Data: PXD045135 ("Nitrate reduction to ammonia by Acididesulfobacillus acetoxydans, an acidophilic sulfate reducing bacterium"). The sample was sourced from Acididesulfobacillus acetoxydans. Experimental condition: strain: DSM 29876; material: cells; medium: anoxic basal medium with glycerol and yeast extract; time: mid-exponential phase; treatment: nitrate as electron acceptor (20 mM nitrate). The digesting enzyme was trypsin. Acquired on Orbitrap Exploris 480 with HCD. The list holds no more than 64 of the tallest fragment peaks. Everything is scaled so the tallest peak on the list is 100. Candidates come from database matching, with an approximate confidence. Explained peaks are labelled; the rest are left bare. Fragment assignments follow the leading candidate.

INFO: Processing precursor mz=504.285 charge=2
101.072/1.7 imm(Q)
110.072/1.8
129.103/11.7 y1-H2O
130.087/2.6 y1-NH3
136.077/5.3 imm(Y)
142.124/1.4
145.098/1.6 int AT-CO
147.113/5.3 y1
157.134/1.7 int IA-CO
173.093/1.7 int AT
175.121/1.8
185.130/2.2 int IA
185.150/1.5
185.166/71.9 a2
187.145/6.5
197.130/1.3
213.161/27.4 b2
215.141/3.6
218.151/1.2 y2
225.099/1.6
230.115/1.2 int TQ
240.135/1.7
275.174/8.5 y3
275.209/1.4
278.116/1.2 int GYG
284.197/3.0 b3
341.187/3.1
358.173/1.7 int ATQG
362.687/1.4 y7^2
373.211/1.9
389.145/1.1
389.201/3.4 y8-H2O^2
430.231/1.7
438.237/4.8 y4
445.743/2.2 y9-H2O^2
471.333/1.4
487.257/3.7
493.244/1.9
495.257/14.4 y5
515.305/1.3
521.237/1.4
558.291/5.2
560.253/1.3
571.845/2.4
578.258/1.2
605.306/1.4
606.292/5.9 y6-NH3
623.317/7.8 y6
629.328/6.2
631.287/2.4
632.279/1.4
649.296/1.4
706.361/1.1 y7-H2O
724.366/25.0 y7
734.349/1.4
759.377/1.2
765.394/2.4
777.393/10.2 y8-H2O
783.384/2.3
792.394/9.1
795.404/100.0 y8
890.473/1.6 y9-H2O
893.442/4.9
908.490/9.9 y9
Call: VIATQGYGAK
Reliability: 0.99
Modified residues: none; Chemical formula: C45H74N12O14; Bonds covered: 9 of 9; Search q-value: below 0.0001; Protein match: threonine ammonia-lyase (DEACI_0163, A0A8S0XUL3); Residues whose order the peaks leave open: none
Probable second peptide in the scan: ITYAAGGPEK (2+, m/z 503.77): b2 215.141, y3 373.211, y4 430.231, y5 487.257, y6 558.291, y7 629.328, y8 792.394, y9 893.442